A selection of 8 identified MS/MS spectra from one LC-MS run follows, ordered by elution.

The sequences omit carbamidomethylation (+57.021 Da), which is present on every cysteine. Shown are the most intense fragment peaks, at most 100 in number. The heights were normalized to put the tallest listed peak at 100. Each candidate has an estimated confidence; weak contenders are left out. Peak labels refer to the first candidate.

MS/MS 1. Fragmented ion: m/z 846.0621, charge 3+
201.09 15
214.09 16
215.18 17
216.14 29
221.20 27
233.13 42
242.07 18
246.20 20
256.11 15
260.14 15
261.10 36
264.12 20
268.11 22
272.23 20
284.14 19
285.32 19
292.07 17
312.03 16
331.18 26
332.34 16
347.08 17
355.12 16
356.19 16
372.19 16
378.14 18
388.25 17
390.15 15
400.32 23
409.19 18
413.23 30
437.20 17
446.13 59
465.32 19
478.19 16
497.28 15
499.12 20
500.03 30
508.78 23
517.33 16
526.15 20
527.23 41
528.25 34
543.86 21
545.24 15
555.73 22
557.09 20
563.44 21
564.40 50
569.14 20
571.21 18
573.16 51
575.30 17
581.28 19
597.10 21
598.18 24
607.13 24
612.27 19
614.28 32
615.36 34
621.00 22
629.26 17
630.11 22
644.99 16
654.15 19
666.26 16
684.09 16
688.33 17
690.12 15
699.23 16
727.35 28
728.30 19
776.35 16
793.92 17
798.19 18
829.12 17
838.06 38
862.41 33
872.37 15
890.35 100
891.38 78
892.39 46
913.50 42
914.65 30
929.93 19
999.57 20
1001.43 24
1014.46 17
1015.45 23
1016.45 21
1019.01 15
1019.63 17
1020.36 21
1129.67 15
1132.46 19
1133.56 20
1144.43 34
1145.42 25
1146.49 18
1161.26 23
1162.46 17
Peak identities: 246.20: y2, 347.08: y3, 465.32: b10²⁺, 478.19: y4, 508.78: b11²⁺, 526.15: b5, 573.16: b12²⁺, 597.10: b6, 607.13: y5, 629.26: b13²⁺, 666.26: b7-H2O, 684.09: b7, 890.35: y8, 1001.43: y9-H2O, 1132.46: y10, 1144.43: b12, 1145.42: b12 iso1
Likeliest peptide: TSEHAASMGGSQIFLEPGEEMTVK, probability 0.99
PTMs: none
Formula: C107H170N28O39S2
Precursor error: +0.9 ppm
Share of listed intensity explained: 19%
Protein's organism: Bacillus subtilis
Residues the ladder does not order: T1-A5, M8-G10, L15-E16, P17-E19, V23-K24

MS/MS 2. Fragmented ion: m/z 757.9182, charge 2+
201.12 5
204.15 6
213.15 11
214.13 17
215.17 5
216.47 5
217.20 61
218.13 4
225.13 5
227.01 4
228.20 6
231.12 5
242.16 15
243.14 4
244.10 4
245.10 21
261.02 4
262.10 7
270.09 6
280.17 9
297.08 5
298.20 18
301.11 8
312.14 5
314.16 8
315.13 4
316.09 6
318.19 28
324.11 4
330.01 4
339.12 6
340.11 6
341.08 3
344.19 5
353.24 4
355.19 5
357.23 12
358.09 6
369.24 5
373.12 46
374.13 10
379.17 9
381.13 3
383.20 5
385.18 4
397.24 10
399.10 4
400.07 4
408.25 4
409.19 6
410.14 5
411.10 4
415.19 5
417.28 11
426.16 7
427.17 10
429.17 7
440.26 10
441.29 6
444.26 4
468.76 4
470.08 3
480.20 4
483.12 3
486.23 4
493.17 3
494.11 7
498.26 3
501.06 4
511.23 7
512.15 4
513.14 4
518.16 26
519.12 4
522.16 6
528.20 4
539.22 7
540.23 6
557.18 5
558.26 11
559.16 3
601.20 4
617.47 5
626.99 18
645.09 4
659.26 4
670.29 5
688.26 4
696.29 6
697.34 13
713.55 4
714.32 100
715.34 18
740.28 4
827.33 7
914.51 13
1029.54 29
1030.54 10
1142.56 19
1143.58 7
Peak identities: 204.15: y2, 217.20: a2, 227.01: b2-H2O, 245.10: b2, 301.11: y3-NH3, 318.19: y3, 355.19: b3-H2O, 373.12: b3, 374.13: b3 iso1, 417.28: y4, 486.23: b4, 518.16: y5, 519.12: y5 iso1, 601.20: b5, 617.47: y6, 626.99: y12-H2O²⁺, 670.29: b6-H2O, 688.26: b6, 697.34: y7-NH3, 714.32: y7, 715.34: y7 iso1, 914.51: y9, 1029.54: y10, 1030.54: y10 iso1, 1142.56: y11, 1143.58: y11 iso1
Likeliest peptide: MIQIDSIPVTVNGK, probability 0.99
PTMs: none
Formula: C66H115N17O21S
Precursor error: +2.9 ppm
Share of listed intensity explained: 52%
Protein's organism: Bacillus subtilis
Residues the ladder does not order: M1-I2, G13-K14

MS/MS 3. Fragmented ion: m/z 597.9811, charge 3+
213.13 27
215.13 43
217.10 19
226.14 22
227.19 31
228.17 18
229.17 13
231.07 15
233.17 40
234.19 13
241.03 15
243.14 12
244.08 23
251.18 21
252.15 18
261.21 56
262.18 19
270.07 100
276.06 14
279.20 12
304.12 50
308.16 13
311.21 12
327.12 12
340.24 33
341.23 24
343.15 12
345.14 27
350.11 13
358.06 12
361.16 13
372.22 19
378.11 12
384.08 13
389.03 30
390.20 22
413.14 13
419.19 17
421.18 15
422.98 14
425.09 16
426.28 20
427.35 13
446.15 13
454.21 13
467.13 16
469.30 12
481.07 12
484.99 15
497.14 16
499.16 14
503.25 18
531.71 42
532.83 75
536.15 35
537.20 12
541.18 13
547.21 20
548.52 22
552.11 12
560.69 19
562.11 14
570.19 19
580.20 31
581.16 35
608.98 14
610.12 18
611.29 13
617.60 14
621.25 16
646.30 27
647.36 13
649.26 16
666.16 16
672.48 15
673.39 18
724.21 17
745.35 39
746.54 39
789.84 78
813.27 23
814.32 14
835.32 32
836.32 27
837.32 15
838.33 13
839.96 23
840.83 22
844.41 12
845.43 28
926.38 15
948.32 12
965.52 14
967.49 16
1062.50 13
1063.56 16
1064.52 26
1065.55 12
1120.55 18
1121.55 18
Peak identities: 215.13: b2, 261.21: y2, 503.25: y4, 617.60: y10²⁺, 666.16: y5, 672.48: b6 or y11-H2O²⁺, 789.84: y13²⁺, 813.27: y6, 814.32: y6 iso1, 839.96: y14²⁺, 926.38: y7, 1063.56: y8, 1120.55: y9
Likeliest peptide: LTSEQIGHLFYLENK, probability 0.99
PTMs: none
Formula: C82H126N20O25
Precursor error: +0.7 ppm
Share of listed intensity explained: 16%
Protein's organism: Bacillus subtilis
Residues the ladder does not order: S3-Q5, L12-E13, N14-K15

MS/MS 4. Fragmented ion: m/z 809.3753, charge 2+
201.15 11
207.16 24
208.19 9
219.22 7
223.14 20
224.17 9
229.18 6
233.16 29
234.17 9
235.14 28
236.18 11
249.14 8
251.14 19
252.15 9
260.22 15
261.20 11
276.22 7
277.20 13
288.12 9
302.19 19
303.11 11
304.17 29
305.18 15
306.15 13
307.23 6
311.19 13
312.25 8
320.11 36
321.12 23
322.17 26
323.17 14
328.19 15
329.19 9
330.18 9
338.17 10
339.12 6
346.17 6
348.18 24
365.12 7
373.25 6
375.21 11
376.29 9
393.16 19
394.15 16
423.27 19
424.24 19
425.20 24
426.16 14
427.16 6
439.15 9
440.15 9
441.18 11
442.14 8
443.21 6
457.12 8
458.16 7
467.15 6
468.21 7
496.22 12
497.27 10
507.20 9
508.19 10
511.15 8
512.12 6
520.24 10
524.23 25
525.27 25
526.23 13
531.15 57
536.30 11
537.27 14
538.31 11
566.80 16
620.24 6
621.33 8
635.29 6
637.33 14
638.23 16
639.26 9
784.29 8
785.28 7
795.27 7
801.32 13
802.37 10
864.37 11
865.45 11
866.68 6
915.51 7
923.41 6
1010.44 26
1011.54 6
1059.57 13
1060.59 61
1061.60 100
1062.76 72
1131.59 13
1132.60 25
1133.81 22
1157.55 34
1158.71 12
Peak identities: 201.15: b2, 276.22: y2, 320.11: a3, 330.18: b3-H2O, 348.18: b3, 520.24: y4, 635.29: y5, 795.27: y6, 923.41: y7, 1010.44: y8, 1011.54: y8 iso1, 1157.55: y9, 1158.71: y9 iso1
Likeliest peptide: EAFIFSQCDMITR, probability 0.90
PTMs: only the fixed ones
Formula: C70H108N18O22S2
Precursor error: +2.1 ppm
Share of listed intensity explained: 13%
Protein's organism: Bacillus subtilis
Residues the ladder does not order: E1-A2, M10-I11, T12-R13

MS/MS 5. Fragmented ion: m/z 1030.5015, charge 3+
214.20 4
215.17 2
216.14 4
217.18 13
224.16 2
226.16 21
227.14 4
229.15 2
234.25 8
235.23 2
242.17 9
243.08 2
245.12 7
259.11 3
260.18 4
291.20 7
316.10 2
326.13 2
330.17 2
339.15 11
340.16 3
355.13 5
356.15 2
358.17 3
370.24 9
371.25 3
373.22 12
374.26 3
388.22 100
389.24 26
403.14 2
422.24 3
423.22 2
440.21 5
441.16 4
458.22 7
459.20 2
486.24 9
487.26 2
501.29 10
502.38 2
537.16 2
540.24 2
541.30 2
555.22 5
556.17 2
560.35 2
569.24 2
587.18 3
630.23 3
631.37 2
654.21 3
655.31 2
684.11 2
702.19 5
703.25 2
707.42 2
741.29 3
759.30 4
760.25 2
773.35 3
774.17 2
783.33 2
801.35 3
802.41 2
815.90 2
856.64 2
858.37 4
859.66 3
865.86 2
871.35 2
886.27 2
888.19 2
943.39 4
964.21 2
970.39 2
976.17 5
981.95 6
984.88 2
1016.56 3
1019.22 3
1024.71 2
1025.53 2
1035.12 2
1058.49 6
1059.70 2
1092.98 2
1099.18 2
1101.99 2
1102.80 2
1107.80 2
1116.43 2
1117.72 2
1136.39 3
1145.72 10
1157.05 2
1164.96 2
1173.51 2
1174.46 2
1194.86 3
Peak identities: 216.14: y2-H2O, 217.18: a2 or y2-NH3, 234.25: y2, 242.17: y5-H2O²⁺, 245.12: b2, 291.20: y3, 355.13: b3-H2O, 370.24: y4-H2O, 373.22: b3, 374.26: b3 iso1, 388.22: y4, 389.24: y4 iso1, 486.24: b4, 487.26: b4 iso1, 501.29: y5, 502.38: y5 iso1, 759.30: y7, 760.25: y7 iso1, 801.35: b7, 802.41: b7 iso1, 858.37: y8, 865.86: b15²⁺, 1016.56: b17²⁺, 1173.51: y11
Likeliest peptide: FPQLTDVSFQSQNHTWDTVVEEIPGSK, probability 0.99
PTMs: none
Formula: C138H205N35O46
Precursor error: +1.6 ppm
Share of listed intensity explained: 52%
Protein's organism: Bacillus subtilis
Residues the ladder does not order: F1-P2, T5-V7, S8-T15, T18-V19, S26-K27

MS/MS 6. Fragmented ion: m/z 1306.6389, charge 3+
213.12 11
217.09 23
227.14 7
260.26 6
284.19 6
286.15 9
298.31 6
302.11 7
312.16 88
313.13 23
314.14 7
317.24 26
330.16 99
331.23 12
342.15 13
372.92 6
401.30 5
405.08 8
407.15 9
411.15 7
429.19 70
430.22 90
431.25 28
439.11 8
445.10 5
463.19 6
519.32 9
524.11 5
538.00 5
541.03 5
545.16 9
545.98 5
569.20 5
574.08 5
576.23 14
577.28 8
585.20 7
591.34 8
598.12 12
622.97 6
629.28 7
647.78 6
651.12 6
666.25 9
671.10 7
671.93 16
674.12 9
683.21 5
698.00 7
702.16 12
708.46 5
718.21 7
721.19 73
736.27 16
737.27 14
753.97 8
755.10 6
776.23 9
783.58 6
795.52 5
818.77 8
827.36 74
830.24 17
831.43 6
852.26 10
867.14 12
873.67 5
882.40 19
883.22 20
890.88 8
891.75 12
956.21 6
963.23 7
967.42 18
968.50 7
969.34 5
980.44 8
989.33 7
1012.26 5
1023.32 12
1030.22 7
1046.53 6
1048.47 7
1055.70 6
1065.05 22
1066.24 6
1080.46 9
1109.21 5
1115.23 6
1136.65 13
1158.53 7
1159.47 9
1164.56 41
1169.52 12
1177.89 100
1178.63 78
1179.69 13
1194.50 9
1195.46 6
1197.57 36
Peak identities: 217.09: b2, 260.26: y2, 302.11: a3, 312.16: b3-H2O, 317.24: y3, 330.16: b3, 411.15: b4-H2O, 429.19: b4, 430.22: y4, 431.25: y4 iso1, 545.16: y5, 576.23: b5, 721.19: y12²⁺, 736.27: b6, 827.36: y14²⁺, 890.88: y15²⁺, 967.42: y8, 968.50: y8 iso1, 980.44: b8, 1080.46: a10 or y9, 1177.89: y20²⁺, 1194.50: y10, 1195.46: y10 iso1
Likeliest peptide: DTIVFCMIGAANRDPEAFEQPDVFNIHREDLGIK, probability 0.99
PTMs: only the fixed ones
Formula: C172H265N47O54S2
Precursor error: +1.8 ppm
Share of listed intensity explained: 50%
Protein's organism: Bacillus subtilis
Residues the ladder does not order: D1-T2, M7-I8, G9-D14, P15-E19, P21-D22, V23-F24, N25-I26, H27-E29, I33-K34

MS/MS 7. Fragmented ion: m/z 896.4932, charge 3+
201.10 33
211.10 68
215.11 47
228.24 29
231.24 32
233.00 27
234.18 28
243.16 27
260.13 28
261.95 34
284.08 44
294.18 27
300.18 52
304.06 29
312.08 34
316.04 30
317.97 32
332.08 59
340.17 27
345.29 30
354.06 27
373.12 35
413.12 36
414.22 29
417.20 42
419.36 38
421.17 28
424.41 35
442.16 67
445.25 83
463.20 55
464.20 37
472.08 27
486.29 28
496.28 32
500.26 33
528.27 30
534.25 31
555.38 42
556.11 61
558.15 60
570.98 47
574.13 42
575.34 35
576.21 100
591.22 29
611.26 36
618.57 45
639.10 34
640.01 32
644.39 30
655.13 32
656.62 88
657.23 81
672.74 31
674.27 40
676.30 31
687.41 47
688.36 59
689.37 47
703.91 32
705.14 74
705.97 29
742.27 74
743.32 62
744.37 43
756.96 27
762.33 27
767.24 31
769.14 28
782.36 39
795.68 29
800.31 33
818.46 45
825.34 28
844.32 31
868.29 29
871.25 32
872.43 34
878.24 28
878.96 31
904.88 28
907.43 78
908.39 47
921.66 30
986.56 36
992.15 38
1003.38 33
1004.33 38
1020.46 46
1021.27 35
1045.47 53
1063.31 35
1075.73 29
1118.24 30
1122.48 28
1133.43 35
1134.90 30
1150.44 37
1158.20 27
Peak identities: 215.11: a2, 243.16: b2, 312.08: a3, 317.97: y3, 340.17: b3, 574.13: b5, 656.62: y12²⁺, 688.36: b12²⁺, 705.14: b6, 705.97: b6 iso1, 742.27: y7, 992.15: y18²⁺, 1003.38: y9
Likeliest peptide: ELPAYMIPAYLIPLVNM(+15.99)PLTLNGK, probability 0.90
PTMs: oxidation on M17
Formula: C126H203N27O33S2
Precursor error: +3.7 ppm
Share of listed intensity explained: 15%
Protein's organism: Bacillus subtilis
Residues the ladder does not order: E1-L2, A4-Y5, I7-I12, P13-V15, N16-M17, P18-L21, N22-K24

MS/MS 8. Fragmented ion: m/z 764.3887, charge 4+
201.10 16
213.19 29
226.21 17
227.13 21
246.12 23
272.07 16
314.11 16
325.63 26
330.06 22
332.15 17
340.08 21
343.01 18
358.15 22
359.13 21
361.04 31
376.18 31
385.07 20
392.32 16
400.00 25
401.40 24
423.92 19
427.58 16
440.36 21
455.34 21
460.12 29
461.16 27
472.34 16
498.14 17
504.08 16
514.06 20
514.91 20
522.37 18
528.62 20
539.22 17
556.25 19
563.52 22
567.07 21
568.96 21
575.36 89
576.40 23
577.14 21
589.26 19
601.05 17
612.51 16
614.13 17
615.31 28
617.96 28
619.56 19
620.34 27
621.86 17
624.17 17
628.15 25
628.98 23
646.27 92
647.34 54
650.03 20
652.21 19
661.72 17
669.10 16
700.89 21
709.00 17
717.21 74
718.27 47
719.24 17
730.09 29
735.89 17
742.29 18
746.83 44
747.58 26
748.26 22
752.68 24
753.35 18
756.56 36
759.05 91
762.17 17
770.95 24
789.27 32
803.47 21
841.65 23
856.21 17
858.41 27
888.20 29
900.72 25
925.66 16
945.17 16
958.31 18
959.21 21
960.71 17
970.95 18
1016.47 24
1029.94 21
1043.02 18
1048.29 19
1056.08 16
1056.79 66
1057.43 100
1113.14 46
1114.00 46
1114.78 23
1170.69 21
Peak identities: 361.04: y3, 460.12: y4, 575.36: y5, 576.40: y5 iso1, 646.27: y6, 717.21: y7, 1056.79: b17²⁺, 1113.14: b18²⁺
Likeliest peptide: DCLMHIDQLEELVRETELLAADVVSR, probability 0.98
PTMs: only the fixed ones
Formula: C129H216N36O45S2
Precursor error: +3.1 ppm
Share of listed intensity explained: 17%
Protein's organism: Bacillus subtilis
Residues the ladder does not order: D1-E17, V24-R26

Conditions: Organism(s): Bacillus subtilis subsp. subtilis NCIB 3610 = ATCC 6051 = DSM 10. Sample details: strain: NCIB 3610; material: pellicle biofilm cells; time: 32 h. Cleavage enzyme: trypsin. The fragments were produced by HCD. Fragment m/z values are accurate only to about 0.5.